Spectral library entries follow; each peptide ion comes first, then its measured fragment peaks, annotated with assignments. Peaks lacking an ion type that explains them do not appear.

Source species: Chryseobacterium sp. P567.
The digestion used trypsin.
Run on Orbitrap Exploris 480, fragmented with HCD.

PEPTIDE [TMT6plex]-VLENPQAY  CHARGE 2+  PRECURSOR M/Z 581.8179
  685.407=1000 = b4
  571.365=412 = b3
  226.118=330 = int PQ
  182.081=153 = y1
  442.323=151 = b2
  329.238=129 = b1
  657.413=112 = a4
  668.381=89 = b4-NH3
  136.076=84 = imm Y
  230.170=83 = whole tag
  253.118=65 = y2
  543.370=48 = a3
  910.518=48 = b6
  301.244=39 = a1
  297.155=38 = int PQA
  461.203=33 = y4-NH3
  882.521=29 = a6
Confidence: near certain

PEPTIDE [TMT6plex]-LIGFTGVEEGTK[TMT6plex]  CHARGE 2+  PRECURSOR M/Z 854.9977
  230.170=1000 = whole tag
  343.254=656 = b1
  456.338=325 = b2
  534.344=310 = y3
  376.276=303 = y1
  315.259=287 = a1
  513.360=203 = b3
  1253.654=189 = y10
  660.427=184 = b4
  663.387=179 = y4
  948.518=170 = y7
  1050.569=156 = y8 13C
  792.429=137 = y5
  1049.567=133 = y8
  477.323=115 = y2
  632.434=104 = a4
  120.081=102 = imm F
  761.472=92 = b5
  428.342=87 = a2
  1046.608=74 = b8
  818.500=73 = b6
  917.568=66 = b7
Confidence: near certain

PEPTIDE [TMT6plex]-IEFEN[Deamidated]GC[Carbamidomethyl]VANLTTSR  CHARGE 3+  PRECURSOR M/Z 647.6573
  762.409=1000 = y7
  748.407=766 = b4
  691.373=633 = y6
  619.365=541 = b3
  920.454=510 = b6
  133.043=463 = imm C(cam)
  472.297=462 = b2
  464.246=460 = y4
  1080.486=405 = b7
  861.478=308 = y8
  577.330=253 = y5
  863.433=226 = b5
  1052.490=197 = a7
  363.199=173 = y3
  745.383=168 = y7-NH3
  343.254=158 = b1
  120.081=151 = imm F
  175.119=138 = y1
  230.170=111 = whole tag
  720.412=95 = a4
  674.346=91 = y6-NH3
  591.370=88 = a3
  892.459=88 = a6
  1021.509=81 = y9
  262.151=75 = y2
  245.124=73 = y2-NH3
  1062.476=66 = b7-H2O
  186.087=65 = int AN
  346.172=61 = y3-NH3
  315.259=60 = a1
  902.444=55 = b6-H2O
Confidence: near certain

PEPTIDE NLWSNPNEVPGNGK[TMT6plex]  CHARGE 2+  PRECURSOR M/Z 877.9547
  701.414=1000 = y5
  159.092=231 = imm W
  1140.620=187 = y9
  200.139=124 = a2
  341.145=112 = int PNE
  800.482=110 = y6
  228.134=102 = b2
  414.213=96 = b3
  230.170=61 = whole tag
  433.297=54 = y2
  440.214=51 = int PNEV
  604.360=48 = y4
  212.103=44 = int NP
  684.386=38 = y5-NH3
  376.276=34 = y1
  929.526=34 = y7
  547.340=29 = y3
  501.245=28 = b4
  1341.700=27 = y11
  1123.599=26 = y9-NH3
  1043.568=26 = y8
  597.278=20 = b5-H2O
  370.151=20 = int WSN-H2O
  1254.656=20 = y10
  455.190=19 = int NPNE
  388.162=18 = int WSN
  274.118=17 = int WS
  911.517=17 = y7-H2O
  483.235=16 = b4-H2O
  1122.607=11 = y9-H2O
Confidence: near certain